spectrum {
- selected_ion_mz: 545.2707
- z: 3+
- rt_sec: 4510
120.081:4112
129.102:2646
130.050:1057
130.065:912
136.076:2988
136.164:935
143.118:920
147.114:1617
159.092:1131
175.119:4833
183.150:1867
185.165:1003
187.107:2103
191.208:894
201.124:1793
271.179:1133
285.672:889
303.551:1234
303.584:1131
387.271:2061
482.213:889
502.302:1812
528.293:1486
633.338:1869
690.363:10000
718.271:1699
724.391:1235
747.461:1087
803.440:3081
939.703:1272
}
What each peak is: y1 (175.119), y3 (387.271), y4 (502.302), y5 (633.338), y6 (690.363), b6 (718.271), y7 (803.440)
Peptide call: VC(pam)DEEALLGMDLVR
Conf.: 99%
Modified residues: propionamide on C2 | Elemental formula: C68H116N18O24S2 | Mass error: +3.1 ppm | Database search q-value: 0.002 | Measured neutral mass: 1632.790 Da

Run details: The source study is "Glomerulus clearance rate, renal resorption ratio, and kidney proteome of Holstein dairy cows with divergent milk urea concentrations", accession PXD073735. The sample was taken from Bos taurus. Experimental condition: strain: German Holstein; material: kidney cortex and medulla; medium: total mixed ration, 15% crude protein. Proteins were digested with trypsin. The instrument in this experiment was Q Exactive HF.